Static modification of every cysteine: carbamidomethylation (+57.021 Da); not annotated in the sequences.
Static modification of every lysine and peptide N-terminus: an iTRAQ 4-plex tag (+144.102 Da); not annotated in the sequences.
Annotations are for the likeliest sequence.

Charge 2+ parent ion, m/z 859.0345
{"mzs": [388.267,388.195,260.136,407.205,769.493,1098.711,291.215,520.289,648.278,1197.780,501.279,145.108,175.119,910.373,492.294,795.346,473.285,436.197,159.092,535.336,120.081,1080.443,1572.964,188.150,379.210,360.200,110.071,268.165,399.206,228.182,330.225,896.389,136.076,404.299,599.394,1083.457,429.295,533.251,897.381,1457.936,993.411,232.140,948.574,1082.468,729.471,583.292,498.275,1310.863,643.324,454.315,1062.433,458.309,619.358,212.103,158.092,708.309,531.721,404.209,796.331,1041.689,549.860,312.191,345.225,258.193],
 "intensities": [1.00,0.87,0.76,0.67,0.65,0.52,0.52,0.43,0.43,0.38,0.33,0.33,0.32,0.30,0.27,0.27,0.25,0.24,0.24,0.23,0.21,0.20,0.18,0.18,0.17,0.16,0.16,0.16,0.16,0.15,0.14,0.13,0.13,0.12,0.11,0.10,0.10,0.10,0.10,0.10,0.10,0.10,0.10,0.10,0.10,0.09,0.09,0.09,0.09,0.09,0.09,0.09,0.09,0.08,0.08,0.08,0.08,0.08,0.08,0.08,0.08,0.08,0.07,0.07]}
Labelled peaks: b1 at 260.136 | b2 at 407.205 | y7 at 769.493 | y9 at 1098.711 | b3 at 520.289 | y10 at 1197.780 | cleaved tag at 145.108 | y1 at 175.119 | a3 at 492.294 | F immonium at 120.081 | a2 at 379.210 | y10^2+ at 599.394 | int. VGK at 429.295 | y12 at 1457.936 | y2 at 232.140 | b6 at 948.574 | y12^2+ at 729.471 | y11 at 1310.863 | y4 at 458.309 | b4 at 619.358 | y1-NH3 at 158.092 | y8 at 1041.689 | y9^2+ at 549.860 | int. PLT at 312.191 | y3 at 345.225
Rank 1: DFIVGKPLTILGR [99%]
Formula: C75[13C]6H137N19[15N]2O19
Monoisotopic mass: 1716.0542 Da
Share of listed intensity explained: 43%
Backbone bonds with an ion: 10 of 12
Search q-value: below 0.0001
Source protein: EF-hand domain-containing protein 1 (Efhc1, Q9D9T8)
Position in protein: 328-340
Species: Mus musculus
Order taken from the database: P7-T9

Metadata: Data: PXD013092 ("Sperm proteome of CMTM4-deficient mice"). Species: Mus musculus. Sample conditions: material: sperm; itraq mix: Cmtm4 knockout and wild type. Enzymatic digestion was performed using trypsin. Data were collected on Q Exactive.